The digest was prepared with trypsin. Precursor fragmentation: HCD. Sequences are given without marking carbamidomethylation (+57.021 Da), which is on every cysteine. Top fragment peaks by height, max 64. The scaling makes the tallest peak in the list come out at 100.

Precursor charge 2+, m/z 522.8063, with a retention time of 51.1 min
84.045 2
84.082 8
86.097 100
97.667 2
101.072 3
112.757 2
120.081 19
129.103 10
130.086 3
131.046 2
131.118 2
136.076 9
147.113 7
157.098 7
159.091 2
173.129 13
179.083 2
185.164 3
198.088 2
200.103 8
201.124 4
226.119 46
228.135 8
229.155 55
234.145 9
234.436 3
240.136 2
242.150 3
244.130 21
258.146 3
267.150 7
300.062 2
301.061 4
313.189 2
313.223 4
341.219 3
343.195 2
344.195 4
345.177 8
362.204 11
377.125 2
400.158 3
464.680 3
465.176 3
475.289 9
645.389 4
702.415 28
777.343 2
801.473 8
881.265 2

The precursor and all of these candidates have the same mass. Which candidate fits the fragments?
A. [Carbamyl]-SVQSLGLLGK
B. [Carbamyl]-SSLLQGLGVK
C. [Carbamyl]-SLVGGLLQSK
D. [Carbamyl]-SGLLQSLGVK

[Carbamyl]-SLVGGLLQSK, option C.

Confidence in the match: 99%
Annotation:
immonium Q-17 84.045
immonium K-17 84.082
immonium L/I 86.097
immonium Q 101.072
y1-18 129.103
y1-17 130.086
b1 131.046
y1 147.113
int(VG) 157.098
b2-18 226.119
int(GGL) 228.135
y2 234.145
int(LQ) 242.150
b2 244.130
int(GGLL) 341.219
b3 343.195
y3-18 344.195
y3-17 345.177
y3 362.204
y4 475.289
y6 645.389
y7 702.415
y8 801.473